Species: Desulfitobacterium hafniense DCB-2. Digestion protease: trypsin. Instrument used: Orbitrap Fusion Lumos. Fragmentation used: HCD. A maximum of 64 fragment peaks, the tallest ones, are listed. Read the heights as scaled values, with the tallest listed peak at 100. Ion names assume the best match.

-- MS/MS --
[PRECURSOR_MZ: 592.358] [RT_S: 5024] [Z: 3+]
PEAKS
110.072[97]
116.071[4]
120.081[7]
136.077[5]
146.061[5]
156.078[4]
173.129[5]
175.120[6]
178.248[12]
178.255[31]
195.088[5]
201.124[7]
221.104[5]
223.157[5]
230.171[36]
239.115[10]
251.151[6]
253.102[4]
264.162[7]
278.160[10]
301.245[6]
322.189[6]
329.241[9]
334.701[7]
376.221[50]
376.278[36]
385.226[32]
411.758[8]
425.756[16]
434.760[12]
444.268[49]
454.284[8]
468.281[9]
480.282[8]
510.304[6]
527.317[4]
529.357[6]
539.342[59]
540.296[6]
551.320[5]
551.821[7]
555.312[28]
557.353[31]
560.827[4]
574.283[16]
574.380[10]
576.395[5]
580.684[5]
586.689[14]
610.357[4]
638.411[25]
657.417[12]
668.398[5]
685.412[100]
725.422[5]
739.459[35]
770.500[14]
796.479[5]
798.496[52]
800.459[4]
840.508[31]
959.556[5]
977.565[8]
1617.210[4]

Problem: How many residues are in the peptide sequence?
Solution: Number of residues: 11.

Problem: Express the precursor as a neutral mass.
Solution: Multiplying (m/z − 1.00728) by 3 gives a neutral mass of 1774.052 Da.

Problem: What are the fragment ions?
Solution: y1 376.28; y2 539.34; y3 638.41; y4 739.46; y5 840.51; y6 977.57; b1 329.24; b2 444.27; b3 557.35; b4 685.41; b5 798.50; b6 2+ 468.28; y6-H2O 959.56; y6-H2O 2+ 480.28; b9-NH3 2+ 610.36; a1 301.25; a3 529.36; a4 657.42; a5 770.50; int TV-CO 173.13; int TV 201.12; int HT-H2O 221.10; int LH-CO 223.16; int HT 239.12; int LH 251.15; Imm-H 110.07; Imm-Y 136.08; cleaved tag 230.17

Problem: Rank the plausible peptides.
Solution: (tmt)-VDIQLHTTVYK(tmt), near certain